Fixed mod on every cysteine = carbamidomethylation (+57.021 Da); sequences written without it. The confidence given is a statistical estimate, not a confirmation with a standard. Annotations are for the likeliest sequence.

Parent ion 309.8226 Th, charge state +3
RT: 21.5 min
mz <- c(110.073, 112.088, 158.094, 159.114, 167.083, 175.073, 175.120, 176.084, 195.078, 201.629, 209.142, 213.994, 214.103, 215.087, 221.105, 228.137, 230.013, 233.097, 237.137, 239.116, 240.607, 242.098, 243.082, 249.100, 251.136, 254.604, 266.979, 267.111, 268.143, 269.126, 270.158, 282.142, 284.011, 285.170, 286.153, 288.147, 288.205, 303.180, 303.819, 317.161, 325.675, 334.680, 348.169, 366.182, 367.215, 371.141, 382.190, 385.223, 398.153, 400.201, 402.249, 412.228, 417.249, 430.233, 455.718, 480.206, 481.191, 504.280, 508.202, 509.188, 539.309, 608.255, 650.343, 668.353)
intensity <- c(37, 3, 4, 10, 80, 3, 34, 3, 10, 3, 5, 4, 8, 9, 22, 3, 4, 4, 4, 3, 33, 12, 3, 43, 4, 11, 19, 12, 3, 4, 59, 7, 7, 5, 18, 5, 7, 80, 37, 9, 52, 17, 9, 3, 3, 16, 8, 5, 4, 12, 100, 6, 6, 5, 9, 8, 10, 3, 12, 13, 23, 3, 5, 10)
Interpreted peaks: y1 (175.120), y2 (303.180), y3 (402.249), y3++ (201.629), y4 (539.309), y4++ (270.158), y5 (668.353), y5++ (334.680), y6++ (400.201), y1-NH3 (158.094), y2-H2O (285.170), y2-NH3 (286.153), y3-NH3 (385.223), y5-H2O (650.343), y5-H2O++ (325.675), b2-H2O (242.098), b2-NH3 (243.082), b3-H2O (371.141), b4-H2O (508.202), b4-NH3 (509.188), b4-H2O++ (254.604), b5-NH3 (608.255), precursor-H2O+++ (303.819), int HV-CO (209.142), int VQ (228.137), int HV (237.137), int EH-CO (239.116), int EH-H2O (249.100), int EH (267.111), int EHV-H2O (348.169), int EHV (366.182), int MEH (398.153), imm H (110.073), imm R-NH3 (112.088)
Rank 1: QMEHVQR
ID confidence: 0.99
Error: +7.2 ppm
Bond coverage: 6 of 6
Protein: THO complex subunit 2 (THOC2, Q8NI27)
Residues: 945-951
Order not fixed by the main ion series: none

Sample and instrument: Species sampled: Homo sapiens. Enzyme used for proteolysis: trypsin. Fragmentation | HCD.